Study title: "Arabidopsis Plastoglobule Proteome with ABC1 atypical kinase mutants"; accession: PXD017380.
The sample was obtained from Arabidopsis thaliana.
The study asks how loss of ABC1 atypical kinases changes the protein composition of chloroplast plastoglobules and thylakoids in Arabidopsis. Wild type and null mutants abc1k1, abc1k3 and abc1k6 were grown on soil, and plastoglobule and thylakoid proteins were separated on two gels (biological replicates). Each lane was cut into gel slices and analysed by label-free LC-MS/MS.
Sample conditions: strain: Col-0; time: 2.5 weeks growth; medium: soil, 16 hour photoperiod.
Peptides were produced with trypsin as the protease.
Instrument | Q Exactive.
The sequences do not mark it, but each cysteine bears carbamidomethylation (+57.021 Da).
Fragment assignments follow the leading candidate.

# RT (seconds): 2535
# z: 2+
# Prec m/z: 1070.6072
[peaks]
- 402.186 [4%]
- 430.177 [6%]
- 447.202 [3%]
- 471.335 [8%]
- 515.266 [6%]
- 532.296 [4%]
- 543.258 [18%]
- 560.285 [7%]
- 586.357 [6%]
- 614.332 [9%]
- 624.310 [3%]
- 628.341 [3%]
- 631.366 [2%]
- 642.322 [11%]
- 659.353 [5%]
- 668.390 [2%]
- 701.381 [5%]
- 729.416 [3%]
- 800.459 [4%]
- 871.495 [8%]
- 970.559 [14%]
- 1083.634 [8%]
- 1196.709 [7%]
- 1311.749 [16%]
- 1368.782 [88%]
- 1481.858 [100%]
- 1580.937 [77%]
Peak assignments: 430.18 [b5-NH3] | 447.20 [b5] | 471.34 [y4] | 543.26 [b6-NH3] | 560.29 [b6] | 586.36 [y5] | 642.32 [b7-NH3] | 659.35 [b7] | 701.38 [y6] | 800.46 [y7] | 871.50 [y8] | 970.56 [y9] | 1083.63 [y10] | 1196.71 [y11] | 1311.75 [y12] | 1368.78 [y13] | 1481.86 [y14] | 1580.94 [y15]
Rank 1: GFAGNIVLGDIIVAVDDKPVK
Conf.: 0.99
Runners-up: none in contention
Modified residues: none
Theoretical neutral mass: 2139.1940 Da
Error: +2.8 ppm
Matched intensity: 92%
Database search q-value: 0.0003
Neutral mass: 2139.200 Da
Order taken from the database: G1-N5, K18-K21